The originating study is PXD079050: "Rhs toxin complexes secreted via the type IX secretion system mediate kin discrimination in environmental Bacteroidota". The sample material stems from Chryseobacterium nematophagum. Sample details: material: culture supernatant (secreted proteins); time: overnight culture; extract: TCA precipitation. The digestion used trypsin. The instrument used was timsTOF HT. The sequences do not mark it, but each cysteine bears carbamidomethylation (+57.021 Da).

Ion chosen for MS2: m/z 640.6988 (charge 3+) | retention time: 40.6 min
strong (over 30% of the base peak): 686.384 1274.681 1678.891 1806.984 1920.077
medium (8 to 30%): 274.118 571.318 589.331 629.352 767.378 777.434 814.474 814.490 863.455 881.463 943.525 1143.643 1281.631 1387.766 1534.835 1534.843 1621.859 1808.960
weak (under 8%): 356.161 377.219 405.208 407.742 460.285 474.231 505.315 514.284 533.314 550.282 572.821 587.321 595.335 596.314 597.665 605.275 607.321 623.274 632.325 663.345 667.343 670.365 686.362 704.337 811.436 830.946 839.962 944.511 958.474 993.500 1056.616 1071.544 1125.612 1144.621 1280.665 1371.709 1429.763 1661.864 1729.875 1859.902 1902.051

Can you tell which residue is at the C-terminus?
It is arginine (R).

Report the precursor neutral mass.
Neutral mass: 1919.075 Da; formula: (m/z − 1.00728) × 3.

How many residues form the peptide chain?
Number of residues: 17.

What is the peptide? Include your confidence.
LKGSFIMSLEKPETIAR
Assignment confidence: very strong, 99%

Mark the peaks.
407.742 (y7^2); 460.285 (y4); 505.315 (a5); 533.314 (b5); 571.318 (y5-18); 589.331 (y5); 686.384 (y6); 777.434 (b7); 811.436 (y14^2); 814.474 (y7); 830.946 (y15-18^2); 943.525 (y8); 1056.616 (y9); 1143.643 (y10); 1274.681 (y11); 1387.766 (y12); 1534.835 (y13); 1621.859 (y14); 1661.864 (y15-17); 1678.891 (y15); 1806.984 (y16); 1920.077 (prec)

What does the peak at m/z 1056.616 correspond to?
The identity of the m/z 1056.616 peak is y9: the last 9 residues (LEKPETIAR), charge 1+.